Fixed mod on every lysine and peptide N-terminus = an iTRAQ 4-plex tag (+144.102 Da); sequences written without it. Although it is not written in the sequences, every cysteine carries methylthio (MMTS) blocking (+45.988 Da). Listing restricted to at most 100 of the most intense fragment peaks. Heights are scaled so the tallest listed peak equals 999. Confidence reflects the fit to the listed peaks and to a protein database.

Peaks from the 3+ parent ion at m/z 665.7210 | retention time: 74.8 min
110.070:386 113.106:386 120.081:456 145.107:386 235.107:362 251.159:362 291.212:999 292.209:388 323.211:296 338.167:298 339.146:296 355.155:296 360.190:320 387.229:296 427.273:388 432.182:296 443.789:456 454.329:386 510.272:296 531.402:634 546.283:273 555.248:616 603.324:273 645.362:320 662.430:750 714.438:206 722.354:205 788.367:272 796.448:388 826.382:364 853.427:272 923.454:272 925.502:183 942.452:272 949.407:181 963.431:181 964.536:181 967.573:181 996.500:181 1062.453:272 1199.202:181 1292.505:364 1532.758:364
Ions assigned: y1 +K 291.212, y3 +CD 555.248, y6 +GTL 826.382, y8 +AV 996.500, b3^2 +LKD 323.211, b6^2 +GAL 443.789, y9-H2O^2 546.283, y10-NH3^2 603.324, whole tag 145.107
Peptide: LKDGALLAVGTLCDK
Reliability: 90%
Runners-up: none close
Modified residues: only the fixed ones
Monoisotopic mass: 1994.1270 Da
Matched intensity: 26%
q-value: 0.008
Precursor neutral mass: 1994.141 Da
Stretches of unproven order: L1-D3, G4-L6, A8-V9, G10-L12, C13-D14

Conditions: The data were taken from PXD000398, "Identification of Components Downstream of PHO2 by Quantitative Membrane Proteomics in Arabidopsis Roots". The sample under study is from Arabidopsis thaliana. Experimental condition: material: root; fraction: SCX fraction 48. Enzyme: trypsin. Source instrument: TripleTOF 5600.